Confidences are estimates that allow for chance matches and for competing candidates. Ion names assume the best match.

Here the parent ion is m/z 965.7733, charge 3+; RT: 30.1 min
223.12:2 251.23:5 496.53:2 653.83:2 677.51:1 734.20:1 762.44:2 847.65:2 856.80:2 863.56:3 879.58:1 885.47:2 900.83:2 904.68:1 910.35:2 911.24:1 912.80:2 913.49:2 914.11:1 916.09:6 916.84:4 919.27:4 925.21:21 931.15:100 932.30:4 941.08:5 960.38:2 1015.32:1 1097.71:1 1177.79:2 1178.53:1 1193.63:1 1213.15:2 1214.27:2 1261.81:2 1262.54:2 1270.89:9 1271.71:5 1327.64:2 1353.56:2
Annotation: 863.56 is y8, 496.53 is y9++ +K, 1353.56 is y12 +C[Carbamidomethyl]SD, 941.08 is y18++, 251.23 is b2 +HL, 223.12 is a2
Interpretation: HLDAC[Carbamidomethyl]ETM[Carbamidomethyl]GNATAIC[Carbamidomethyl]SDKTGTLTTNR
P(correct): 0.10
Runners-up: HLD[Carbamidomethyl]AC[Carbamidomethyl]ETMGNATAIC[Carbamidomethyl]SDKTGTLTTNR (0.10); [Carbamidomethyl]-HLDAC[Carbamidomethyl]ETMGNATAIC[Carbamidomethyl]SDKTGTLTTNR (0.05)
The site of the modification is ambiguous.
Neutral mass: 2894.298 Da

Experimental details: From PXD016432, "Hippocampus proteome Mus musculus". The sample was sourced from Mus musculus. The study tested whether faecal microbiota transplant from aged donor mice into antibiotic-treated young adult recipients alters the hippocampus, comparing recipients of aged-donor and age-matched adult-donor microbiota. Label-free quantitative proteomics was applied to recipient hippocampus tissue. Proteins were subjected to digestion with trypsin. The fragmentation method was HCD, and the measurements were made on Orbitrap Fusion ETD. Fragment masses are of low resolution, good to about 0.5 m/z.